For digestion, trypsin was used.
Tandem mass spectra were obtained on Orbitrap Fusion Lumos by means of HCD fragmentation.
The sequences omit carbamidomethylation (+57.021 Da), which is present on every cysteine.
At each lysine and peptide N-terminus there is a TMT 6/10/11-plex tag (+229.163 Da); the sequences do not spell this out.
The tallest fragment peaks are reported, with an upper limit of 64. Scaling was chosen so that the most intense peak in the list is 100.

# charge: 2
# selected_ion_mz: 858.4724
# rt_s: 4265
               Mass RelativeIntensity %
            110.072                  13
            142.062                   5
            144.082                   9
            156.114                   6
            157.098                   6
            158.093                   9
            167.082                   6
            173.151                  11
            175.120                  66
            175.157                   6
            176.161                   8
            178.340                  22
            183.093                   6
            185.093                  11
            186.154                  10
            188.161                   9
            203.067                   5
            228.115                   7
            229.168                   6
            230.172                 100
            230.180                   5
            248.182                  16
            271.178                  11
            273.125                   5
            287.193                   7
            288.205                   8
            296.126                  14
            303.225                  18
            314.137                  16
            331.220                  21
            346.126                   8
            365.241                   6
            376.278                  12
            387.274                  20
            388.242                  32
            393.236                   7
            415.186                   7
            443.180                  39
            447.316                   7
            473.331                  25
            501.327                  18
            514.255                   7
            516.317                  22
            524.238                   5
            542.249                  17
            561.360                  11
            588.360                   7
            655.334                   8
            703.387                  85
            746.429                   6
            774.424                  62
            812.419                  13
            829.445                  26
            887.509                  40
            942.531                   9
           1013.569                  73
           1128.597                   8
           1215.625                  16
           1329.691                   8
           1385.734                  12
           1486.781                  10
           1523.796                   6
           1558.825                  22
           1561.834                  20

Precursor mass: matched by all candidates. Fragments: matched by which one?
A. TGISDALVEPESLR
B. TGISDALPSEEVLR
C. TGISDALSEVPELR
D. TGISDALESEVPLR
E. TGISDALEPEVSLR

B, that is, TGISDALPSEEVLR.

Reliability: 0.99
Peaks accounted for:
* 230.172 = whole tag
* 703.387 = b(5)
* 1013.569 = y(9)
* 175.120 = y(1)
* 774.424 = b(6)
* 887.509 = b(7)
* 443.180 = PSEE internal
* 388.242 = b(2)
* 829.445 = y(7)
* 473.331 = a(3)
* 516.317 = y(4)
* 331.220 = b(1)
* 387.274 = y(3)
* 303.225 = a(1)
* 501.327 = b(3)
* 542.249 = PSEEV internal
* 314.137 = PSE internal
* 1215.625 = y(11)
* 296.126 = PSE-H2O internal
* 812.419 = y(7)-NH3
* 1385.734 = y(13)
* 271.178 = y(2)-NH3
* 185.093 = PS internal
* 942.531 = y(8)
* 158.093 = y(1)-NH3
* 346.126 = SEE internal
* 655.334 = PSEEVL internal
* 288.205 = y(2)
* 1329.691 = b(11)
* 1128.597 = y(10)
* 588.360 = b(4)
* 157.098 = PS-CO internal
* 746.429 = a(6)
* 167.082 = PS-H2O internal
* 203.067 = SD internal